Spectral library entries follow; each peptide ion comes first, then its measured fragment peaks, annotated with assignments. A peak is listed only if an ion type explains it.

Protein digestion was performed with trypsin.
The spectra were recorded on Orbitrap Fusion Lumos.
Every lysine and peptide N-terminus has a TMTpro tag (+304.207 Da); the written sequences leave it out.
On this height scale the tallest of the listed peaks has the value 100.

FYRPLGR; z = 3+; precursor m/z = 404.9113
m/z: 305.214, h: 100, ann: intact tag
m/z: 442.276, h: 96, ann: y4
m/z: 452.283, h: 45, ann: b1
m/z: 744.414, h: 38, ann: y6-NH3
m/z: 136.076, h: 30, ann: imm(Y)
m/z: 175.119, h: 22, ann: y1
m/z: 581.351, h: 19, ann: y5-NH3
m/z: 345.223, h: 17, ann: y3
m/z: 120.080, h: 17, ann: imm(F)
m/z: 386.226, h: 16, ann: b3(2+)
m/z: 112.087, h: 13, ann: imm(R-NH3)
m/z: 424.287, h: 12, ann: a1
m/z: 425.251, h: 11, ann: y4-NH3
m/z: 615.343, h: 10, ann: b2
m/z: 232.140, h: 9, ann: y2
m/z: 215.114, h: 6, ann: y2-NH3
m/z: 381.225, h: 5, ann: y6(2+)
m/z: 754.415, h: 4, ann: b3-NH3
How sure: confident

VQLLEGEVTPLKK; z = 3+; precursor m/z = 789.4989
m/z: 547.383, h: 100, ann: y4(2+)
m/z: 1093.758, h: 93, ann: y4
m/z: 645.425, h: 81, ann: b3
m/z: 404.283, h: 75, ann: b1
m/z: 532.341, h: 64, ann: b2
m/z: 451.321, h: 59, ann: y1
m/z: 758.508, h: 56, ann: b4
m/z: 1073.615, h: 55, ann: b7
m/z: 887.549, h: 47, ann: b5
m/z: 597.907, h: 35, ann: y5(2+)
m/z: 1273.733, h: 33, ann: b9
m/z: 1172.688, h: 32, ann: b8
m/z: 1194.809, h: 29, ann: y5
m/z: 740.472, h: 29, ann: y8(2+)
m/z: 305.214, h: 29, ann: intact tag
m/z: 883.619, h: 26, ann: y2
m/z: 376.288, h: 19, ann: a1
m/z: 804.994, h: 19, ann: y9(2+)
m/z: 958.588, h: 18, ann: b12(2+)
m/z: 1479.946, h: 17, ann: y8
m/z: 647.443, h: 16, ann: y6(2+)
m/z: 944.577, h: 16, ann: b6
m/z: 982.110, h: 14, ann: y12(2+)
m/z: 1608.991, h: 13, ann: y9
How sure: confident

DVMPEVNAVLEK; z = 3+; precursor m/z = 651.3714
m/z: 876.444, h: 100, ann: b5
m/z: 693.444, h: 83, ann: y3
m/z: 580.361, h: 68, ann: y2
m/z: 451.319, h: 66, ann: y1
m/z: 519.309, h: 37, ann: b2
m/z: 227.102, h: 33, ann: int(PE)
m/z: 440.211, h: 26, ann: int(PEVN)
m/z: 420.241, h: 16, ann: b1
m/z: 792.512, h: 16, ann: y4
m/z: 511.250, h: 16, ann: int(PEVNA)
m/z: 562.350, h: 15, ann: y2-H2O
m/z: 975.512, h: 13, ann: b6
m/z: 199.107, h: 12, ann: int(PE-CO)
m/z: 326.170, h: 11, ann: int(PEV)
m/z: 214.118, h: 10, ann: int(VN)
m/z: 622.351, h: 9, ann: a3
m/z: 848.450, h: 9, ann: a5
m/z: 285.155, h: 7, ann: int(VNA)
m/z: 186.087, h: 7, ann: int(NA)
m/z: 305.214, h: 5, ann: intact tag
How sure: confident

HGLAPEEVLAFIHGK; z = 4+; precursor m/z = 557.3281
m/z: 451.319, h: 100, ann: y1
m/z: 508.342, h: 91, ann: y2
m/z: 499.293, h: 90, ann: b2
m/z: 645.397, h: 82, ann: y3
m/z: 250.151, h: 77, ann: b2(2+)
m/z: 356.145, h: 54, ann: int(PEE)
m/z: 612.380, h: 54, ann: b3
m/z: 683.417, h: 50, ann: b4
m/z: 519.780, h: 45, ann: b7(2+)
m/z: 306.694, h: 44, ann: b3(2+)
m/z: 342.211, h: 40, ann: b4(2+)
m/z: 515.300, h: 37, ann: y11(3+)
m/z: 221.640, h: 37, ann: b1(2+)
m/z: 120.081, h: 32, ann: imm(F)
m/z: 323.204, h: 27, ann: y3(2+)
m/z: 442.272, h: 27, ann: b1
m/z: 455.213, h: 24, ann: int(PEEV)
m/z: 758.483, h: 23, ann: y4
m/z: 772.442, h: 22, ann: y11(2+)
m/z: 659.395, h: 21, ann: y9(2+)
m/z: 227.102, h: 19, ann: int(PE)
m/z: 639.333, h: 17, ann: int(PEEVLA)
m/z: 723.924, h: 17, ann: y10(2+)
m/z: 976.596, h: 14, ann: y6
m/z: 305.214, h: 13, ann: intact tag
How sure: confident

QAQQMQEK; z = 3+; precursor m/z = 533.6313
m/z: 433.273, h: 100, ann: b1
m/z: 504.310, h: 78, ann: b2
m/z: 632.369, h: 76, ann: b3
m/z: 451.320, h: 66, ann: y1
m/z: 580.363, h: 64, ann: y2
m/z: 760.427, h: 46, ann: b4
m/z: 708.422, h: 32, ann: y3
m/z: 691.396, h: 28, ann: y3-NH3
m/z: 305.214, h: 17, ann: intact tag
m/z: 839.463, h: 15, ann: y4
m/z: 487.284, h: 13, ann: b2-NH3
m/z: 604.374, h: 13, ann: a3
m/z: 345.710, h: 11, ann: y3-H2O(2+)
m/z: 562.353, h: 10, ann: y2-H2O
m/z: 732.432, h: 10, ann: a4
m/z: 476.316, h: 10, ann: a2
m/z: 405.279, h: 8, ann: a1
m/z: 260.106, h: 8, ann: int(QM)
m/z: 743.401, h: 7, ann: b4-NH3
m/z: 891.466, h: 7, ann: b5
m/z: 690.409, h: 7, ann: y3-H2O
m/z: 950.500, h: 2, ann: y5-NH3
m/z: 874.443, h: 2, ann: b5-NH3
m/z: 822.437, h: 2, ann: y4-NH3
How sure: confident